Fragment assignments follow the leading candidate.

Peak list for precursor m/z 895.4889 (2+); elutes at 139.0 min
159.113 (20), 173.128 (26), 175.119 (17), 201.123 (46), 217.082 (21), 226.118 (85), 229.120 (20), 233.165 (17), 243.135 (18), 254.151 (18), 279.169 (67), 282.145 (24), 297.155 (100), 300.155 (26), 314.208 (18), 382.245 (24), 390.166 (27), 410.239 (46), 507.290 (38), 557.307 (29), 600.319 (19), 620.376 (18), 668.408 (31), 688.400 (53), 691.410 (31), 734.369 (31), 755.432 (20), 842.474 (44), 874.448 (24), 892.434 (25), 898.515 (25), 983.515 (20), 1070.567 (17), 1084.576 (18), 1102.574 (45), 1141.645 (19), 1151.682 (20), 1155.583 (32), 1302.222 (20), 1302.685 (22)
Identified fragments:
- 279.169: y2 +FL
- 688.400: y6
- 201.123: b2 +SL
- 314.208: b3 +I
- 734.369: b6 +EQY
- 892.434: b8 +SA
- 1102.574: b10 +PL
- 173.128: a2
- 297.155: int(PQA)
- 410.239: int(LPQA)
- 507.290: int(PLPQA)
- 557.307: int(PQAIF)
- 620.376: int(PLPQAI)
ID: SLIEQYSAPLPQAIFL
Confidence in the match: 90%
Alternatives: -
Chemical formula: C85H132N18O24; Calculated mass: 1788.9662 Da; Mass error: -1.6 ppm; Explained intensity: 44%; Measured neutral mass: 1788.963 Da

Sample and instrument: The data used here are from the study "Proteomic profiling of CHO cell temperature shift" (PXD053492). Sampled organism(s): Cricetulus griseus. The sample: strain: CHO-K1 (monoclonal antibody producing); material: cells; medium: SFM-II; treatment: 37 °C (no shift). Digestion enzyme: trypsin. Data were collected with HCD fragmentation on Orbitrap Eclipse.